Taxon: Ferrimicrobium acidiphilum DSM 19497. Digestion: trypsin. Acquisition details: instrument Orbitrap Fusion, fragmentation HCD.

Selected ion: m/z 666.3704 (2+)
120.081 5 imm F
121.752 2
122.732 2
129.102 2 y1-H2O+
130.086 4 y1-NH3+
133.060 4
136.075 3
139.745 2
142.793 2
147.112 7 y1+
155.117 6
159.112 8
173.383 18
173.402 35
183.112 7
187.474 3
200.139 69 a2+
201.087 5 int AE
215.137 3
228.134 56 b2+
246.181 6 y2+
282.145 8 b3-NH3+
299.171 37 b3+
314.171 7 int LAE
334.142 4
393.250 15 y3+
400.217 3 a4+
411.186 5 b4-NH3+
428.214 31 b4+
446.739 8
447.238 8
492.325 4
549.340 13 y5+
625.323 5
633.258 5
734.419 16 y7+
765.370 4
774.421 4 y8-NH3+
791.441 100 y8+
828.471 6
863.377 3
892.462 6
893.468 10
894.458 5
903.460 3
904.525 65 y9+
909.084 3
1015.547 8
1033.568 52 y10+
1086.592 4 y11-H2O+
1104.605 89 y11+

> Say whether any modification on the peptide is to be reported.
No, there is none to report.

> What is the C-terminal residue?
K, lysine.

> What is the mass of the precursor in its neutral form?
Evaluating 2 × (m/z − 1.00728) gives 1330.726 Da.

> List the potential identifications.
NLAEIGGQGVFVK, high, 99%